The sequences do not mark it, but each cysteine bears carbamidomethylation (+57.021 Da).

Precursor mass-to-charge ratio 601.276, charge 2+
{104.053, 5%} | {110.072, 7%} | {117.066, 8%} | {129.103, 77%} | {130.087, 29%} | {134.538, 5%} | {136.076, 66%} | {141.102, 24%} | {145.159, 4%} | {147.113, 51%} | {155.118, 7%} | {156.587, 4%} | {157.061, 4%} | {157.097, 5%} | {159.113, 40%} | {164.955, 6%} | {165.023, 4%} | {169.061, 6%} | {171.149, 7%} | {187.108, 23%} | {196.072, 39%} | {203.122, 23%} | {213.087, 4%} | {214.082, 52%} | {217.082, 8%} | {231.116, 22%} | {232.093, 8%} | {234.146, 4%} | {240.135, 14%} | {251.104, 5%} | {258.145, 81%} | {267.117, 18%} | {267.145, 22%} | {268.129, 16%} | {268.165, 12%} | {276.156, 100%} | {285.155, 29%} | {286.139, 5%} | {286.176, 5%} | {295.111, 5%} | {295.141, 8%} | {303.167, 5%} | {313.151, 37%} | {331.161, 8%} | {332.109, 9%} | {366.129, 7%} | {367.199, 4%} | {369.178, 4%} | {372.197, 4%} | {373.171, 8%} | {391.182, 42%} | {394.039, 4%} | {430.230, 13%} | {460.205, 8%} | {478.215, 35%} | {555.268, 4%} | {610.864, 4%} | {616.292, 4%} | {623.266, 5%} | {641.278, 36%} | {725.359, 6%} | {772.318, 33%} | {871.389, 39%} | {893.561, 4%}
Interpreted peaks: 147.113 = y1, 276.156 = y2, 391.182 = y3, 478.215 = y4, 641.278 = y5, 772.318 = y6, 871.389 = y7, 232.093 = b3, 331.161 = b4, 430.230 = b5, 129.103 = y1-H2O, 130.087 = y1-NH3, 258.145 = y2-H2O, 373.171 = y3-H2O, 460.205 = y4-H2O, 623.266 = y5-H2O, 214.082 = b3-H2O, 313.151 = b4-H2O, 117.066 = a2, 303.167 = a4, 159.113 = SV-CO internal, 187.108 = SV internal, 203.122 = VM-CO internal, 231.116 = VM internal, 251.104 = YS internal, 267.117 = MY-CO internal, 268.165 = SVV-H2O internal, 286.176 = SVV internal, 295.111 = MY internal, 332.109 = SN(deam)E internal, 366.129 = YSN(deam) internal, 104.053 = immonium M, 136.076 = immonium Y
Possible identities:
- GSSVVMYSN(deam)EK, 99%
Formula: C50H80N12O20S; Calculated monoisotopic mass: 1200.5333 Da; Share of listed intensity explained: 77%; Cleavages seen: 8 of 10; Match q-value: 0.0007; Residues the ladder does not order: G1-S3

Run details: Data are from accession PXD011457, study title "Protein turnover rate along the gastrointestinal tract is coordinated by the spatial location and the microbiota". The sample was prepared from Mus musculus. The study measures protein turnover and expression of intestinal epithelial cell proteins in mice by in vivo stable isotope labelling over time. Five intestinal segments are compared, and germ-free mice are compared with conventionally raised mice. Experimental condition: fraction: SAX fraction pH 3. Protease: trypsin. Spectra were acquired by HCD fragmentation.